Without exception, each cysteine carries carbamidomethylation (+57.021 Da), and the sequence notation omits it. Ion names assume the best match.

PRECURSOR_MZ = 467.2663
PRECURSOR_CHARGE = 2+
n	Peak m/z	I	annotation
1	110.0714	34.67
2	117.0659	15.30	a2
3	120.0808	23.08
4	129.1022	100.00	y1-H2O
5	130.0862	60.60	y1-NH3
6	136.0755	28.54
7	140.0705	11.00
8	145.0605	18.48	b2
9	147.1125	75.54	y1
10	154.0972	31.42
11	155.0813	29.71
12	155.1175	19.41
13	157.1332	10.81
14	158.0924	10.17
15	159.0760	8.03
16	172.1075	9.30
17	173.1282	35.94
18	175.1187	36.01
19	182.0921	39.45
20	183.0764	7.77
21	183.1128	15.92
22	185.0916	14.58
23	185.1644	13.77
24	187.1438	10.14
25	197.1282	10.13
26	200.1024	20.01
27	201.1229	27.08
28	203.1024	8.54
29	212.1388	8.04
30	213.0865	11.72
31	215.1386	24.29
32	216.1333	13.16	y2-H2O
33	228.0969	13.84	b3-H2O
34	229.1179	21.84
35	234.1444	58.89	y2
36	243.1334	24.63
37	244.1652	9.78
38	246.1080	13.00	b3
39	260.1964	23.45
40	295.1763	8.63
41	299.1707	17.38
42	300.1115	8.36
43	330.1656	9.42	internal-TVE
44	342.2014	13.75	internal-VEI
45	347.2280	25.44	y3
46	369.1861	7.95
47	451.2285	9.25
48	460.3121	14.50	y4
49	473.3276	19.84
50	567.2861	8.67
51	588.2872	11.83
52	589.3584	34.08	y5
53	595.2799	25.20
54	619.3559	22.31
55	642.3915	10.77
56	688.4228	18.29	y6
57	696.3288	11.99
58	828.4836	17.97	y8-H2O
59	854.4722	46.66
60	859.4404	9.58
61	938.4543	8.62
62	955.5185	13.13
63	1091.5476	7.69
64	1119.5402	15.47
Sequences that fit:
  SGTVEIISK	secure
Mods: none; Formula: C40H72N10O15; Monoisotopic mass: 932.5179 Da; Precursor mass error: +0.2 ppm; Bonds covered: 7 of 8; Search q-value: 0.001; Order taken from the database: S1-G2

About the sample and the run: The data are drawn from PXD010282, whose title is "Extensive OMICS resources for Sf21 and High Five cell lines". Species in the dataset: Spodoptera frugiperda and Trichoplusia ni. Sample details: strain: Sf21; material: cells; extract: tryptic peptides, high pH reversed-phase prefractionated; method: MaxQuant Andromeda peak list, HCD FTMS. The proteins were cleaved with trypsin. Processing: isotope clusters collapsed and converted to charge 1; other peaks left as measured.